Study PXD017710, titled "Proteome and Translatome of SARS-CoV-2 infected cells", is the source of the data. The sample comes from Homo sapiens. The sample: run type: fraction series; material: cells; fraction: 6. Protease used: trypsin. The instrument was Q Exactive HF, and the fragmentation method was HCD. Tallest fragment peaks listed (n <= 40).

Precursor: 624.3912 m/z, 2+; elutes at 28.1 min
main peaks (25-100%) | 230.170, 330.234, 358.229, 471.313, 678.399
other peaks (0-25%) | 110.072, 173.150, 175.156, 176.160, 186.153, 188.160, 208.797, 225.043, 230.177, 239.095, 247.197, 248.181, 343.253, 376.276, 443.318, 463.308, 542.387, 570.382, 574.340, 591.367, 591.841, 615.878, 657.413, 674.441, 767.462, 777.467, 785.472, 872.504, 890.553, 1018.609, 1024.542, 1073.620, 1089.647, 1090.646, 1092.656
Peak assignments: y(1)+ +K(tmt) = 376.276, y(2)+ +S = 463.308, y(3)+ +Q = 591.367, y(4)+ +S = 678.399, y(5)+ +V = 777.467, y(6)+ +L = 890.553, b(1)+ +(tmt)-Q = 358.229, b(2)+ +L = 471.313, b(3)+ +V = 570.382, b(4)+ +S = 657.413, b(5)+ +Q = 785.472, b(6)+ +S = 872.504, y(3)-NH3+ = 574.340, b(5)-H2O+ = 767.462, a(1)+ = 330.234, a(2)+ = 443.318, a(3)+ = 542.387, parent-NH3++ = 615.878, intact tag = 230.170
Leading candidate: (tmt)-QLVSQSK(tmt), 0.99
Elemental formula: C49[13C]8H100N12[15N]2O16
Monoisotopic mass: 1246.7651 Da
Precursor error: +2.2 ppm
Bonds covered: 6 of 6
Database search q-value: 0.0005
Source protein: E3 UFM1-protein ligase 1 (UFL1, O94874)
Protein positions: 738-744
Species: Homo sapiens
Observed mass: 1246.768 Da
Order not shown by the fragments: none